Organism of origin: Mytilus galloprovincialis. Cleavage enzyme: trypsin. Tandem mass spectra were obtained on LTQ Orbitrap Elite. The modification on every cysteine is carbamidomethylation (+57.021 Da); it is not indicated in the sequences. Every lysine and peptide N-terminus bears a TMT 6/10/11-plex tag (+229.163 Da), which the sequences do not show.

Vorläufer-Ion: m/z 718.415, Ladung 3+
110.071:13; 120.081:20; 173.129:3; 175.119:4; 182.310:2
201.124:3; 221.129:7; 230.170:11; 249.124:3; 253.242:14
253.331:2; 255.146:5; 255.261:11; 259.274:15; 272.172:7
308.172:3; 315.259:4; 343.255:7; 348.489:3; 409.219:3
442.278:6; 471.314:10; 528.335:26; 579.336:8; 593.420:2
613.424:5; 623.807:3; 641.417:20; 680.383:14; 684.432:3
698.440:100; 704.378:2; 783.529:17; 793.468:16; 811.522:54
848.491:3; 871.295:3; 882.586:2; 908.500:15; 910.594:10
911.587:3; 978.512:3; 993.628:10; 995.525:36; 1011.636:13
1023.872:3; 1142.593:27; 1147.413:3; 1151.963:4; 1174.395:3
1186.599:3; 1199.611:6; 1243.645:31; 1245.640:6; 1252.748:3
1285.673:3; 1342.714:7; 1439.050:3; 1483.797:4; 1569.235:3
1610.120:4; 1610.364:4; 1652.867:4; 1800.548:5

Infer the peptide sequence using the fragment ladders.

Precursor m/z 718.415, charge 3+, neutral mass 2152.223 Da.

The y-ion series, read from the C-terminus, with a start of 19.018 (water plus a proton):
y1 175.119: +156.101 = R
y2 272.172: +97.053 = P
y4 442.278: +170.106 = a gap that could be A + V, or G + L/I
y5 579.336: +137.058 = H
y6 680.383: +101.047 = T
y7 793.468: +113.085 = L/I
y8 908.500: +115.032 = D
y9 995.525: +87.025 = S
y10 1142.593: +147.068 = F
y11 1243.645: +101.052 = T
y12 1342.714: +99.069 = V
From the last y ion to the whole peptide (MH+): 810.52 = a gap that this step does not resolve

Reading the b ions from the N-terminus, with a proton (1.007) as the start:
b1 343.255: +342.248 = L/I with the terminal +229.16
b2 471.314: +128.059 = Q
b3 528.335: +57.021 = G
b4 641.417: +113.082 = L/I
b5 698.440: +57.023 = G
b6 811.522: +113.082 = L/I
b7 910.594: +99.072 = V
b8 1011.636: +101.042 = T

So far the sequence reads LQGLGLVTFSDLTH{170.106}PR, with masses in place of the unread parts. Each L may be isoleucine.

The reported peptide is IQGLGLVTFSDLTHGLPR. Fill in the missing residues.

170.106 Da is GL, whose residues add up to 170.106.
Peptide mass: 2152.221 Da (calculated).

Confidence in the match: 99%
Fragment matches: 110.07: immonium H; 120.08: immonium F; 173.13: int(VT-CO); 175.12: y1+; 201.12: int(VT); 221.13: int(TF-CO); 230.17: whole tag; 249.12: int(TF); 255.15: y2-NH3+; 272.17: y2+; 308.17: int(HGL); 315.26: a1+; 343.26: b1+; 409.22: int(LTHG); 442.28: y4+; 471.31: b2+; 528.34: b3+; 579.34: y5+; 613.42: a4+; 641.42: b4+; 680.38: y6+; 698.44: b5+; 783.53: a6+; 793.47: y7+; 811.52: b6+; 908.50: y8+; 910.59: b7+; 993.63: b8-H2O+; 995.53: y9+; 1011.64: b8+; 1142.59: y10+; 1243.65: y11+; 1342.71: y12+